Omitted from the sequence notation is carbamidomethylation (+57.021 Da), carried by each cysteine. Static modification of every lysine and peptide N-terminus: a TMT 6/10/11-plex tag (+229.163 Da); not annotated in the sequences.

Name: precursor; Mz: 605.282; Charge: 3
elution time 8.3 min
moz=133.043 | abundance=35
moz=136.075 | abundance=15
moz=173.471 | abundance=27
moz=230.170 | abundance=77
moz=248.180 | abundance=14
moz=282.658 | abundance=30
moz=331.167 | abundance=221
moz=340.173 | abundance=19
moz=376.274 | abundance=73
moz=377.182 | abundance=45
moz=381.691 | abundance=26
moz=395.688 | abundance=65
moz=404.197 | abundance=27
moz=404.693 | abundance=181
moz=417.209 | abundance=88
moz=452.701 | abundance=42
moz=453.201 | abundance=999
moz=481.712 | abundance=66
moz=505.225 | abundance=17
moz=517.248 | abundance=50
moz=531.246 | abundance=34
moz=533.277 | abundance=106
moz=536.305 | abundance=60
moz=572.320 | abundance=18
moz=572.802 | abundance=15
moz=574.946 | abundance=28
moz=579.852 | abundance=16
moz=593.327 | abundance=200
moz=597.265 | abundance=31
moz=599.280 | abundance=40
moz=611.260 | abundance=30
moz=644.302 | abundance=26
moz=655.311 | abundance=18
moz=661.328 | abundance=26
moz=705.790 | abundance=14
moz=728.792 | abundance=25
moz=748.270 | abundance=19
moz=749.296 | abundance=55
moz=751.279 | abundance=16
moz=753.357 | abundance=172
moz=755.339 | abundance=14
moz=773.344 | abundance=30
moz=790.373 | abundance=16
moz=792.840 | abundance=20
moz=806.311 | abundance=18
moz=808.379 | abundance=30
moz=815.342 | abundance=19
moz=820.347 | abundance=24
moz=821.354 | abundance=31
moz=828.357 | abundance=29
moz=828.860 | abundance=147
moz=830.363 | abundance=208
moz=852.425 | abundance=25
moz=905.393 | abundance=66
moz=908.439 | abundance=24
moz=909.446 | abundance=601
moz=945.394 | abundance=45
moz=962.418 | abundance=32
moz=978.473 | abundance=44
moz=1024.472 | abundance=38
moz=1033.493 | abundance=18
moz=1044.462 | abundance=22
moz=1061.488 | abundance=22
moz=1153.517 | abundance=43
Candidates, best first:
  RCDEN(deam)GVCGCK - very strong
Modifications: deamidation on N5
Calculated monoisotopic mass: 1812.8323 Da
Cleavages seen: 8 of 10
Observed mass: 1812.824 Da
Residues whose order the peaks leave open: R1-D3
Fragment ions: 133.043: Imm-C(cam) | 230.170: cleaved tag | 331.167: b3 2+ | 376.274: y1 | 377.182: y4 2+ | 395.688: b4 2+ | 453.201: b5 2+ | 481.712: b6 2+ | 531.246: b7 2+ | 536.305: y2 | 593.327: y3 | 599.280: p-H2O 3+ | 611.260: b8 2+ | 644.302: b3-NH3 | 661.328: b3 | 705.790: y10-H2O 2+ | 753.357: y4 | 773.344: b4-NH3 | 790.373: b4 | 852.425: y5 | 905.393: b5 | 909.446: y6 | 945.394: b6-NH3 | 962.418: b6 | 1024.472: y7 | 1033.493: a7 | 1044.462: b7-NH3 | 1061.488: b7 | 1153.517: y8

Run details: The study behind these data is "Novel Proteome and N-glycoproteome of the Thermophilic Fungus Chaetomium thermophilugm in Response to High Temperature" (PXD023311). This one is from Thermochaetoides thermophila. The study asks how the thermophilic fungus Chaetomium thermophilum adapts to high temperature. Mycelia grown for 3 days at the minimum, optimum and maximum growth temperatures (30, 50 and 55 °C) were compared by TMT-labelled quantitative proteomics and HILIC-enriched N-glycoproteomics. Protein cleavage by trypsin. Acquired on Q Exactive Plus with HCD.